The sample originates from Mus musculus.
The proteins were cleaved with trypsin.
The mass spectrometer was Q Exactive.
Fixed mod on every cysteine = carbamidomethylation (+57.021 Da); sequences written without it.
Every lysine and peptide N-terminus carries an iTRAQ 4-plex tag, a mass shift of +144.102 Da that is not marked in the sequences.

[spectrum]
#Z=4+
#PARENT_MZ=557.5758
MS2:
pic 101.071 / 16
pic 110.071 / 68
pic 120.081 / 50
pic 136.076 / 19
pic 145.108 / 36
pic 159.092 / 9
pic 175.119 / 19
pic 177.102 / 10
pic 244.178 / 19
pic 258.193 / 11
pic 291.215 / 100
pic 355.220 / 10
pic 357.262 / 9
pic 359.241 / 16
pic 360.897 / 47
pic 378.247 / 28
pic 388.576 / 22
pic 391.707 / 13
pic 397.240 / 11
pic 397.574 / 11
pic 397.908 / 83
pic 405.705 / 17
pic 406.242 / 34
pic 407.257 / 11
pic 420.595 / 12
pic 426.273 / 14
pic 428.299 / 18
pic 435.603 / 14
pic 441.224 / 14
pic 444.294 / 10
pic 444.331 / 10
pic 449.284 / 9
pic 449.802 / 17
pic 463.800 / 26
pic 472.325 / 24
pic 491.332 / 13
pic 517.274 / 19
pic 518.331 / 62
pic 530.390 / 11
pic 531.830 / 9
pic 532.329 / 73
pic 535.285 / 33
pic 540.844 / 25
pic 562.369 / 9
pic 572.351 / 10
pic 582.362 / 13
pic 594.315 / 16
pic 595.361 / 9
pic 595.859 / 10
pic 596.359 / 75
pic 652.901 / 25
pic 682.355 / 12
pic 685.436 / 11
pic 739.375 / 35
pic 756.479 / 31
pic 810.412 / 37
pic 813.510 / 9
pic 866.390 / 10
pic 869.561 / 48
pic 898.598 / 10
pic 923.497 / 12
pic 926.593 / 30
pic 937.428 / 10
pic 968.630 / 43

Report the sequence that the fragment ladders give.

The precursor at m/z 557.5758 with charge 4+ has a neutral mass of 2226.274 Da.

Take water plus a proton (19.018) as the start and read the y series from the C-terminus:
y1 291.215: +272.197 = K(+144.10)
y2 406.242: +115.027 = D
y3 535.285: +129.043 = E
y4 682.355: +147.070 = F
y5 739.375: +57.020 = G
y6 810.412: +71.037 = A
y7 923.497: +113.085 = L/I
From: last y ion; to: whole peptide (MH+); difference: 1303.78 = an open gap

Here is the b series, read from the N-terminus and starting from a proton (1.007):
b1 258.193: +257.186 = L/I with the terminal +144.10
b2 530.390: +272.197 = K(+144.10)
b4 756.479: +226.089 = possibly E + P
b5 813.510: +57.031 = G
b6 926.593: +113.083 = L/I

Between the cleavages of b 926.593 and y 923.497, by the precursor mass: 378.20 = an open gap

Result: LK<gap 226.089>GL<gap 378.20>LAGFEDK, incomplete where a mass is shown. Leu and Ile weigh the same, so both are written L.

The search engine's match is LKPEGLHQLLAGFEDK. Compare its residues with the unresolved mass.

226.089 = PE (calculated 226.095)
378.20 = HQL (calculated 378.202)
Whole peptide: calculated 2226.274 Da, measured 2226.274.

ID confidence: firm
Marked peaks:
291.22: y1
397.91: b8+++
596.36: b8++
532.33: b7++
110.07: immonium H
120.08: immonium F
810.41: y6
145.11: whole tag
739.38: y5
406.24: y2
535.29: y3
756.48: b4
926.59: b6
463.80: b6++
652.90: b9++
517.27: y3-H2O
405.71: y6++
101.07: immonium Q
426.27: QLLA internal
435.60: b9+++
923.50: y7
682.36: y4
258.19: b1
530.39: b2
407.26: b5++
898.60: a6
355.22: b7+++
813.51: b5